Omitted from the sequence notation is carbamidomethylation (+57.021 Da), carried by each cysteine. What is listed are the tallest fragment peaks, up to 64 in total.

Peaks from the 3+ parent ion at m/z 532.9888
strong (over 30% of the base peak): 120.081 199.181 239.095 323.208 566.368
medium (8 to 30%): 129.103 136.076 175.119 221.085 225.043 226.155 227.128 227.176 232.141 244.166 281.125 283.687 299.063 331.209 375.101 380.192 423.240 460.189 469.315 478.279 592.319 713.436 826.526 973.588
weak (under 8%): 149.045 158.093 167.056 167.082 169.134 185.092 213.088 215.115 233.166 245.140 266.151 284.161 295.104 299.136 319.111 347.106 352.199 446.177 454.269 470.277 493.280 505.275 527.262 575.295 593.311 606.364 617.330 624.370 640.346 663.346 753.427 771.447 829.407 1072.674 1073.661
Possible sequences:
#1 LLGGPSVFIFPPKPK, probability 45%
#2 LLGGPSVFLFPPKPK, probability 45%
The sequence fits with Ile and with Leu.
Neutral mass: 1595.945 Da
Identified fragments for the first candidate:
m/z 120.081: imm. F
m/z 129.103: y1-H2O
m/z 167.082: internal-PS-H2O
m/z 185.092: internal-PS
m/z 199.181: a2
m/z 226.155: y2-H2O
m/z 227.176: b2
m/z 244.166: y2
m/z 266.151: internal-PSV-H2O
m/z 283.687: y5^2+
m/z 284.161: internal-PSV
m/z 299.136: internal-GGPS
m/z 323.208: b4-H2O
m/z 469.315: y4
m/z 470.277: internal-FPPK
m/z 566.368: y5
m/z 606.364: b7-H2O
m/z 624.370: b7
m/z 713.436: y6
m/z 753.427: b8-H2O
m/z 771.447: b8
m/z 826.526: y7
m/z 973.588: y8

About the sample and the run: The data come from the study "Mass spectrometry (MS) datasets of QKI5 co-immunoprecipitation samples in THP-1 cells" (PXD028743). The sample was obtained from Homo sapiens. Sample details: strain: THP-1; material: nuclear lysate; treatment: anti-QKI5 immunoprecipitation. The peptides come from proteins digested with trypsin. The measurements used Q Exactive as the mass spectrometer and HCD for fragmentation.